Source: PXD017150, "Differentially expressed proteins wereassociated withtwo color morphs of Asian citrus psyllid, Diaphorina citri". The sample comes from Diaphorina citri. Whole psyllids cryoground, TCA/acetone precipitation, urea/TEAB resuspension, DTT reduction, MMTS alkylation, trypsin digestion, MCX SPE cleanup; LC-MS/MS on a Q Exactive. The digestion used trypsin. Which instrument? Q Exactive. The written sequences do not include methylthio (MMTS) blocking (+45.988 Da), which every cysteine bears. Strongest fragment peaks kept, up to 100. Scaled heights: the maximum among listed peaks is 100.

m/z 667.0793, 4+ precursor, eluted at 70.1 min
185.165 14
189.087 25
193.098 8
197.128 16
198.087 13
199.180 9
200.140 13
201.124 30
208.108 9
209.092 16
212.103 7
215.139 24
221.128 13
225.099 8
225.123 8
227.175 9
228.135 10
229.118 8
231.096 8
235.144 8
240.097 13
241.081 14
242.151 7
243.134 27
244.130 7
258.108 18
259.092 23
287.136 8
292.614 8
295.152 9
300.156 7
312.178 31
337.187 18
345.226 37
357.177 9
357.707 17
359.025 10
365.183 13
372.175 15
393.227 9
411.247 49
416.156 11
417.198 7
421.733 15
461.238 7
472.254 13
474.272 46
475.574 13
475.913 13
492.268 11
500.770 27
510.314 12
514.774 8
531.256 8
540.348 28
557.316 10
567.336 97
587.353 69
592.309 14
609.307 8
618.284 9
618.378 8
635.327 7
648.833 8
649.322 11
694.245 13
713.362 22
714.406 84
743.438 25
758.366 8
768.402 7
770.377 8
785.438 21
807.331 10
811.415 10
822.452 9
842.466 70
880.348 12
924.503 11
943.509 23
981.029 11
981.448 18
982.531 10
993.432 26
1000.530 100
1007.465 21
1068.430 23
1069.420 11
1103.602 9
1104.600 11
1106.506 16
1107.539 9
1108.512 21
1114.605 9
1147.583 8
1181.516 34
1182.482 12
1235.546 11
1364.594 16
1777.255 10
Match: TSSVYDHYDILEEIGTGAFGVVHR - 99%
Modified residues: none
Molecular formula: C119H177N31O39
Error: +2.3 ppm
Intensity explained: 51%
Bonds covered: 13 of 23
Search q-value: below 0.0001
Order not fixed by the main ion series: T1-S2, S3-D9, L11-E13, H23-R24
Annotated peaks: 312.18 = y2+ | 411.25 = y3+ | 510.31 = y4+ | 567.34 = y5+ | 714.41 = y6+ | 357.71 = y6++ | 785.44 = y7+ | 393.23 = y7++ | 842.47 = y8+ | 421.73 = y8++ | 943.51 = y9+ | 472.25 = y9++ | 1000.53 = y10+ | 500.77 = y10++ | 557.32 = y11++ | 189.09 = b2+ | 1068.43 = b9+ | 1181.52 = b10+ | 295.15 = y2-NH3+ | 982.53 = y10-H2O+ | 258.11 = b3-H2O+ | 357.18 = b4-H2O+ | 199.18 = internal IL-CO | 201.12 = internal DI-CO | 215.14 = internal LE-CO | 225.12 = internal LE-H2O | 227.18 = internal IL | 229.12 = internal DI | 231.10 = internal EE-CO | 241.08 = internal EE-H2O | 243.13 = internal LE | 259.09 = internal EE | 287.14 = internal GTGA | 300.16 = internal EIG | 372.18 = internal LEE | 416.16 = internal YDH